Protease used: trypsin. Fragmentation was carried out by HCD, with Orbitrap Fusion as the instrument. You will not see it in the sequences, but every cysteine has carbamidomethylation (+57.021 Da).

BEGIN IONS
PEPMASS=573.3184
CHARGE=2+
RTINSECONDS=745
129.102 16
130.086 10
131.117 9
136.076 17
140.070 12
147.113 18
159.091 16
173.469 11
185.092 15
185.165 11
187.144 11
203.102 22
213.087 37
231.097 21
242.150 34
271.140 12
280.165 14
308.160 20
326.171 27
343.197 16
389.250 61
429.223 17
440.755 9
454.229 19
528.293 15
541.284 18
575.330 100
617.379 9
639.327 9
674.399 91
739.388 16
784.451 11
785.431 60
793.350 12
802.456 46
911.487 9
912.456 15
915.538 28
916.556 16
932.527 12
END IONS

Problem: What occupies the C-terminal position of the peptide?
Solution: That is lysine (K).

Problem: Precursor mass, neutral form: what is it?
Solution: With 1.00728 as the proton mass, (m/z − 1.00728) × 2 = 1144.622 Da.

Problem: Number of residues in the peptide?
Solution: Length: 8 residues.

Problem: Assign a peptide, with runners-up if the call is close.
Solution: ETLQVWK(gg)K
Assignment confidence: 99%

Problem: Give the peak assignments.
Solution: 575.33: y3, 674.40: y4, 389.25: y2, 785.43: y5-NH3, 802.46: y5, 213.09: b2-H2O, 242.15: int(LQ), 915.54: y6, 326.17: b3-H2O, 203.10: a2, 231.10: b2, 454.23: b4-H2O, 147.11: y1, 429.22: int(WK(gg)), 343.20: int(TLQ), 159.09: imm W, 129.10: y1-H2O, 528.29: int(VWK(gg)), 130.09: y1-NH3